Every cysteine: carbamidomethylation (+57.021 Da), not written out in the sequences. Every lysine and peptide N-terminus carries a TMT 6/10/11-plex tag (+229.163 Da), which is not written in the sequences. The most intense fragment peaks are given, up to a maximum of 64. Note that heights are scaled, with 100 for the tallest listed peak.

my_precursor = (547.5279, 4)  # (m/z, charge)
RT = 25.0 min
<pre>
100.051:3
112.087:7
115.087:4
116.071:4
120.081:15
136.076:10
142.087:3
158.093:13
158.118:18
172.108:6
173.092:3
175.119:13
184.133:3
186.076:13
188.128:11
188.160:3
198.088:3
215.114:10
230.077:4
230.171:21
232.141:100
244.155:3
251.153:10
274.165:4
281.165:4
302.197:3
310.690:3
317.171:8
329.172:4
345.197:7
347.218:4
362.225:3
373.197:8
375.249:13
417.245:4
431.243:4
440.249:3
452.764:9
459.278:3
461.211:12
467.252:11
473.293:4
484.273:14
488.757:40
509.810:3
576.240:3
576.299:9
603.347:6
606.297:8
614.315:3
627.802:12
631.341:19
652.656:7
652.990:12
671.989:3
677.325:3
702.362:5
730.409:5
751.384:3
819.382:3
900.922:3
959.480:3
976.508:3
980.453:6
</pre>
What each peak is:
232.14: y2
488.76: b6²⁺
230.17: cleaved tag
631.34: b3-NH3
120.08: immonium F
484.27: b2-NH3
175.12: y1
158.09: y1-NH3
627.80: b8²⁺
652.99: b12³⁺ iso1
461.21: y4
467.25: y6²⁺
251.15: b2²⁺
136.08: immonium Y
215.11: y2-NH3
576.30: b10³⁺
606.30: y8²⁺
652.66: b12³⁺
112.09: immonium R-NH3
345.20: b1
702.36: int. DKDN
730.41: b4-NH3
473.29: int. DK
230.08: int. ND
431.24: b5²⁺
576.24: y5
976.51: b6
959.48: b6-NH3
751.38: int. DYDK
614.32: b11³⁺
Ranking:
#1 DRFVNDYDKDNDGR (99%)
Elemental formula: C87[13C]8H145N25[15N]2O32; Precursor error: +3.1 ppm; Intensity explained: 68%; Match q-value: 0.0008; From protein: Reticulocalbin-2 (Rcn2, Q8BP92); Taxon: Mus musculus; Measured neutral mass: 2186.082 Da; Residues the ladder does not order: F3-N5, Y7-D8

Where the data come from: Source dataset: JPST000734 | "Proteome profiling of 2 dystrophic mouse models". The specimen is from Mus musculus. Sample conditions: strain: C57BL/6 background; material: tibialis anterior muscle; health: mixed: healthy and Duchenne muscular dystrophy models; multiplexed genotypes: wild type, mdx, mdx52 (3 mice each); fraction: IEF fraction 33. Enzyme: trypsin. Data were collected with HCD fragmentation on Q Exactive.